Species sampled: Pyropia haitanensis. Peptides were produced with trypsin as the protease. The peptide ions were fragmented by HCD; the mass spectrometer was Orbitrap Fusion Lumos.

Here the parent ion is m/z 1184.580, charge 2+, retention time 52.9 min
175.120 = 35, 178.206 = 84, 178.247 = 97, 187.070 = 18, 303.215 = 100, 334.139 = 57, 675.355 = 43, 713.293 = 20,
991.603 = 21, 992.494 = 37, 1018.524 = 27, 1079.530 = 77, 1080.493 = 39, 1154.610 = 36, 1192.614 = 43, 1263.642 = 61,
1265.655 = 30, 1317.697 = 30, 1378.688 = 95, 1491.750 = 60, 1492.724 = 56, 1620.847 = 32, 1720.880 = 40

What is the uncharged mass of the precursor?
In daltons, 2367.145, from (m/z − 1.00728) × 2.

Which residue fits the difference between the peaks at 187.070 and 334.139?
The match is phenylalanine (F): gap 147.069, residue mass 147.068.

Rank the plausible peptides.
1. GEFLSNTQLDALSSMVAEGN(deam)KR | almost certain

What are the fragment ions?
y2 = 303.215, y13 = 1378.688, y10 = 1079.530, y12 = 1263.642, y14 = 1491.750, b3 = 334.139, y11 = 1192.614, y6 = 675.355, y16 = 1720.880, y9 = 992.494, y1 = 175.120, b2 = 187.070

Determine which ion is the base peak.
m/z: 303.215 | Ion: y2 | Description: the last 2 residues (KR), charge 1+